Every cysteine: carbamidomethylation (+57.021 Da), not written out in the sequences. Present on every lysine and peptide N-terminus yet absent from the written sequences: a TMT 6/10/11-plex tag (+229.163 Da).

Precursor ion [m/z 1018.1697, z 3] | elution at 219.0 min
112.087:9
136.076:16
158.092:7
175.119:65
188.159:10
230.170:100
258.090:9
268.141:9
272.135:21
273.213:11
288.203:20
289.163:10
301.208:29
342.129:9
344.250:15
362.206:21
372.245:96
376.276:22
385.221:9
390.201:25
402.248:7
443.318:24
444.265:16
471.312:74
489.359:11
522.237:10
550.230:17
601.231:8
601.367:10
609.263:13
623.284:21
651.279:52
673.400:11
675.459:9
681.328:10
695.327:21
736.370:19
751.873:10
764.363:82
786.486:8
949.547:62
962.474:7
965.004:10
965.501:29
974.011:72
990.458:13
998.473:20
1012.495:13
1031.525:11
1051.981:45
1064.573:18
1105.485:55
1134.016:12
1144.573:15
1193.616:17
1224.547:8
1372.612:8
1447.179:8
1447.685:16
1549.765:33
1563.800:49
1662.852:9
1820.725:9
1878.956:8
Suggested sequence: CCTLPEDQRLPCVEDYLSAILNR selected as M+1
Probability: 90%
Runners-up: none
Modifications: only the fixed ones
Chemical formula: C126[13C]4H212N35[15N]O42S3
Share of listed intensity explained: 65%
Bond coverage: 16 of 22
Source protein: Albumin (Alb, P07724)
Position in protein: 461-483
Order not shown by the fragments: P5-E6, Q8-R9, P11-V13, S18-I20
Fragment annotation:
112.087:9 Imm-R-NH3
136.076:16 Imm-Y
158.092:7 y1-NH3
175.119:65 y1
188.159:10 unassigned
230.170:100 tag ion
258.090:9 int(PC)
268.141:9 unassigned
272.135:21 y2-NH3
273.213:11 unassigned
288.203:20 unassigned
289.163:10 y2
301.208:29 unassigned
342.129:9 int(PED)
344.250:15 unassigned
362.206:21 a1
372.245:96 unassigned
376.276:22 unassigned
385.221:9 y3-NH3
390.201:25 b1
402.248:7 y3
443.318:24 unassigned
444.265:16 unassigned
471.312:74 unassigned
489.359:11 unassigned
522.237:10 a2
550.230:17 b2
601.231:8 int(PCVED)
601.367:10 unassigned
609.263:13 unassigned
623.284:21 a3
651.279:52 b3
673.400:11 y6
675.459:9 unassigned
681.328:10 unassigned
695.327:21 b9^2
736.370:19 a4
751.873:10 b10^2
764.363:82 b4
786.486:8 y7
949.547:62 y8
962.474:7 a6
965.004:10 y16-H2O^2
965.501:29 y16-NH3^2
974.011:72 y16^2
990.458:13 b6
998.473:20 unassigned
1012.495:13 unassigned
1031.525:11 y17^2
1051.981:45 b15^2
1064.573:18 y9
1105.485:55 b7
1134.016:12 unassigned
1144.573:15 y19^2
1193.616:17 y10
1224.547:8 unassigned
1372.612:8 b9-NH3
1447.179:8 unassigned
1447.685:16 unassigned
1549.765:33 y13
1563.800:49 unassigned
1662.852:9 y14
1820.725:9 unassigned
1878.956:8 unassigned

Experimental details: The sample is from Mus musculus. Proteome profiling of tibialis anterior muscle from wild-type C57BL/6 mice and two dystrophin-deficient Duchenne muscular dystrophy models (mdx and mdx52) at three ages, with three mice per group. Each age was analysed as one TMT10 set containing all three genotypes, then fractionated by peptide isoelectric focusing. Experimental condition: strain: C57BL/6 background; material: tibialis anterior muscle; health: mixed: healthy and Duchenne muscular dystrophy models; time: 16 weeks of age; multiplexed genotypes: wild type, mdx, mdx52 (3 mice each). Enzyme used for proteolysis: trypsin. Instrument: Q Exactive (fragmentation by HCD).